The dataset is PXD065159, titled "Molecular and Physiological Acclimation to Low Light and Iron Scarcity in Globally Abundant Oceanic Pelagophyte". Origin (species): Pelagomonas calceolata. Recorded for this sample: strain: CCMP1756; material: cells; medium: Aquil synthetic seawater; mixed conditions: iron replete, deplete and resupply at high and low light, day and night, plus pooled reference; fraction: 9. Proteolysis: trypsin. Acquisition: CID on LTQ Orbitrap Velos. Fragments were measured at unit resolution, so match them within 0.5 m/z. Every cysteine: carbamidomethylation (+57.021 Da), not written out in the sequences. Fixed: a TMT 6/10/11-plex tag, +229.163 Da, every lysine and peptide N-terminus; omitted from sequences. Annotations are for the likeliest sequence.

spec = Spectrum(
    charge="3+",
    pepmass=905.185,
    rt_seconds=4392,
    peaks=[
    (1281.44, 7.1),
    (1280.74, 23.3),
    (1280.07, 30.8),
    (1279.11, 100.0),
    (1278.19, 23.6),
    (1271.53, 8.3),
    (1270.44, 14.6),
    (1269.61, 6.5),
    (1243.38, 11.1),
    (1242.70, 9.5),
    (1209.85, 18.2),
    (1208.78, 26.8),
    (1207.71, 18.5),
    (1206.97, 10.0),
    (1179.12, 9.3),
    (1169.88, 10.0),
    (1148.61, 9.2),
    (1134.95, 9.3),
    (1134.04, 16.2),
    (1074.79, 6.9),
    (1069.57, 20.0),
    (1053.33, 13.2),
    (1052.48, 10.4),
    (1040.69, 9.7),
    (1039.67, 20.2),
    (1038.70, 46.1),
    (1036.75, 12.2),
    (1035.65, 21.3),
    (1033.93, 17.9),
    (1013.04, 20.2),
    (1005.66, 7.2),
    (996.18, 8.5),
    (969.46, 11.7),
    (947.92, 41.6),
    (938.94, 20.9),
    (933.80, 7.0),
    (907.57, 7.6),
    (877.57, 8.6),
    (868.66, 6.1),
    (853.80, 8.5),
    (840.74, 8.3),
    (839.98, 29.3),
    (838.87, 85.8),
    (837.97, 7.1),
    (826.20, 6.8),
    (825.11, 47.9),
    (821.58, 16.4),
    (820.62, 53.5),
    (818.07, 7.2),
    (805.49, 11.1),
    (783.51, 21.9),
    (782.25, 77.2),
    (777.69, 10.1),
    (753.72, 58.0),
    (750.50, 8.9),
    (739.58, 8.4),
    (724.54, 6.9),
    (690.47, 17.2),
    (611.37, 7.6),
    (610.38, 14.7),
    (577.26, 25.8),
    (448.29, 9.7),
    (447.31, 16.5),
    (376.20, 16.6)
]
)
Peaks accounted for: 447.31 is y2+ | 577.26 is b3+ | 610.38 is y3+ | 611.37 is y3+ isotope | 690.47 is b4+ | 753.72 is b9++ | 782.25 is b10++ | 783.51 is y10++ | 805.49 is y17+++ | 820.62 is y5+ | 821.58 is y5+ isotope | 838.87 is b11++ | 907.57 is y6+ | 947.92 is b13++ | 969.46 is y13++ | 996.18 is b14++ | 1035.65 is b7+ | 1036.75 is b7+ isotope | 1038.70 is y7+ | 1039.67 is y7+ isotope | 1134.04 is y16++ or b16++ | 1148.61 is b8+ | 1169.88 is b17++ | 1208.78 is y9+ | 1209.85 is y9+ isotope
Best match: AFELSEELKGIMSPLYAK
Match confidence: 99%
Modifications: only the fixed ones; Chemical formula: C117[13C]12H208N23[15N]3O34S; Share of listed intensity explained: 52%; Backbone bonds with an ion: 15 of 17; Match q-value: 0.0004; Residues whose order the peaks leave open: F2-E3